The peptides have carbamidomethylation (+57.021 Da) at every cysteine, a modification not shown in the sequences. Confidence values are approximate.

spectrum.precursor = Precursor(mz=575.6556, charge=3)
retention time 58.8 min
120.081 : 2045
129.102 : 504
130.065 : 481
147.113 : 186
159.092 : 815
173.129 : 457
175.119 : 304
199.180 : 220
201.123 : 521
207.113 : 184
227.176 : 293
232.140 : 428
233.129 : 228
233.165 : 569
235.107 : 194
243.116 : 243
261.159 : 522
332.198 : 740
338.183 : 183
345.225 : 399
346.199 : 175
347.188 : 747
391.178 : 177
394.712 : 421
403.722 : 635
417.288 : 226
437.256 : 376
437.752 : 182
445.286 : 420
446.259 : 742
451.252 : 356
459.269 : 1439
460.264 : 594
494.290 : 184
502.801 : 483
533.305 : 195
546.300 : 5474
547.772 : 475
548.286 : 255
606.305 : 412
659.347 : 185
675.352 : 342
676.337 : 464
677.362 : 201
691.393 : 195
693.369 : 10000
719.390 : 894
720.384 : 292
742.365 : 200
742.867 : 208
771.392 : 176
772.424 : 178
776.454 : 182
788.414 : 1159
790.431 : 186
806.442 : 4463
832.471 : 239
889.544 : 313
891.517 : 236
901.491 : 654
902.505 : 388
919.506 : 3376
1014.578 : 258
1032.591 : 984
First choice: LSKGFWSLLFSNLGR (firm, 99%)
Mass error: +2.3 ppm | Explained intensity: 79% | Backbone bonds with an ion: 10 of 14 | Neutral mass: 1723.945 Da | Residues whose order the peaks leave open: L1-S2, K3-F5, S7-L8
Annotated peaks: 120.08 (Imm-F) | 159.09 (Imm-W) | 173.13 (a2) | 175.12 (y1) | 199.18 (internal-LL-CO) | 201.12 (b2) | 207.11 (internal-FS-CO) | 227.18 (internal-LL) | 232.14 (y2) | 233.17 (internal-LF-CO) | 235.11 (internal-FS) | 261.16 (internal-LF) | 338.18 (y6-H2O²⁺) | 345.23 (y3) | 347.19 (y6²⁺) | 391.18 (internal-GFW) | 394.71 (b7-H2O²⁺) | 451.25 (b8-H2O²⁺) | 459.27 (y4) | 533.31 (b5) | 546.30 (y5) | 675.35 (y6-H2O) | 676.34 (y6-NH3) | 691.39 (a6) | 693.37 (y6) | 719.39 (b6) | 788.41 (b7-H2O) | 806.44 (y7) | 901.49 (b8-H2O) | 902.51 (y8-NH3) | 919.51 (b8) | 1014.58 (b9-H2O) | 1032.59 (b9)

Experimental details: How were the ions fragmented? By HCD. Material: synthetic peptides.